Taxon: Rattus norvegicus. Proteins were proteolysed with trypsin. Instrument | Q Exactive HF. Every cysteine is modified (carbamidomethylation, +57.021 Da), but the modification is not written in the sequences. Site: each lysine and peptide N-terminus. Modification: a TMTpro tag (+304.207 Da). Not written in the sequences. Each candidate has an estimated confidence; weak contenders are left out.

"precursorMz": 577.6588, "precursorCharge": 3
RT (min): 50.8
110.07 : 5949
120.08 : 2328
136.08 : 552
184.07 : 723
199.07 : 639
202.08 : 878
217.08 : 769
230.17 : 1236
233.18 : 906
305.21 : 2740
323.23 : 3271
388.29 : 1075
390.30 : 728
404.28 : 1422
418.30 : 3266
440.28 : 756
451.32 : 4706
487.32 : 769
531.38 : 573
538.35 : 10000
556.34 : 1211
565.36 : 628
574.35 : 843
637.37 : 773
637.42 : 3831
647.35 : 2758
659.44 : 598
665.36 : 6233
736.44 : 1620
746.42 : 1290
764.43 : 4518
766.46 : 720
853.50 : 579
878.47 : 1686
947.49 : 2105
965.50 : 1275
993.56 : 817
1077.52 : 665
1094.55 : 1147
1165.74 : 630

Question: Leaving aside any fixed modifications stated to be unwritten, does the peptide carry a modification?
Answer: No.

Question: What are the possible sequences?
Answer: LCSVNSEVSK
Match probability: 99%
Runners-up: none close

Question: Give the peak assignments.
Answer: y1 = 451.32, y2 = 538.35, y3 = 637.42, y4 = 766.46, y5 = 853.50, b1 = 418.30, b3 = 665.36, b4 = 764.43, b5 = 878.47, b6 = 965.50, b7 = 1094.55, b3-H2O = 647.35, b4-H2O = 746.42, b6-H2O = 947.49, b7-NH3 = 1077.52, a1 = 390.30, a3 = 637.37, a4 = 736.44, internal NS-H2O = 184.07, internal SE-H2O = 199.07, internal NS = 202.08, internal SE = 217.08, tag ion = 305.21

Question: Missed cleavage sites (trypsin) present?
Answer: There are none.

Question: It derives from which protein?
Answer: Adhesion G protein-coupled receptor E2 (Adgre1, Q5Y4N8), residues 826 to 835; number of other genes with the same peptide: 1.

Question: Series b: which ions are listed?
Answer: b1, b3, b4, b5, b6 and b7.